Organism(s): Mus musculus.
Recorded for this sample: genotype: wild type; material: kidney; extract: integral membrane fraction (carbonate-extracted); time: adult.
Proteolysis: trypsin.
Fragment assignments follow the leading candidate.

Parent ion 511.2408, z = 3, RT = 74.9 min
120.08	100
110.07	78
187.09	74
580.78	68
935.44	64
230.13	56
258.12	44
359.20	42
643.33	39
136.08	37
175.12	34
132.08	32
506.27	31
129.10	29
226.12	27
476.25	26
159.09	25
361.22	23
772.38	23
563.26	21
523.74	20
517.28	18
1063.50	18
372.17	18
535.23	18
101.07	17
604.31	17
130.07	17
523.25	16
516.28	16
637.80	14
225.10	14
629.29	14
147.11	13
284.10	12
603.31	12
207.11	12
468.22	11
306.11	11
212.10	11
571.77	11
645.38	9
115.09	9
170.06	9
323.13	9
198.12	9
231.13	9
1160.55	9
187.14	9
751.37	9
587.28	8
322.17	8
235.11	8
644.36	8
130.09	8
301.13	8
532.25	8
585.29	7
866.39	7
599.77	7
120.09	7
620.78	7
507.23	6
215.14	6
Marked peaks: [(101.07, "Imm-Q"), (110.07, "Imm-H"), (120.08, "Imm-F"), (136.08, "Imm-Y"), (159.09, "Imm-W"), (175.12, "y1"), (198.12, "PQ-CO internal"), (212.10, "NP internal"), (226.12, "PQ internal"), (230.13, "a2"), (258.12, "b2"), (301.13, "WN internal"), (322.17, "y5²⁺"), (359.20, "y3"), (372.17, "b3"), (468.22, "y7²⁺"), (506.27, "y4"), (523.25, "y8-H2O²⁺"), (523.74, "y8-NH3²⁺"), (532.25, "y8²⁺"), (571.77, "y9-H2O²⁺"), (580.78, "y9²⁺"), (629.29, "y10-NH3²⁺"), (637.80, "y10²⁺"), (643.33, "y5"), (772.38, "y6"), (935.44, "y7"), (1063.50, "y8"), (1160.55, "y9")]
Ranking: {"AWNPQYEHFPSR": "confident, 99%"}
Modifications: none
Formula: C71H94N20O19
Theoretical neutral mass: 1530.7004 Da
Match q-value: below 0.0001
From protein: Sodium-dependent neutral amino acid transporter B(0)AT3 (Slc6a18, O88576)
Location: 547-558
Species: Mus musculus
Measured neutral mass: 1530.701 Da
Residues the ladder does not order: A1-W2, P10-S11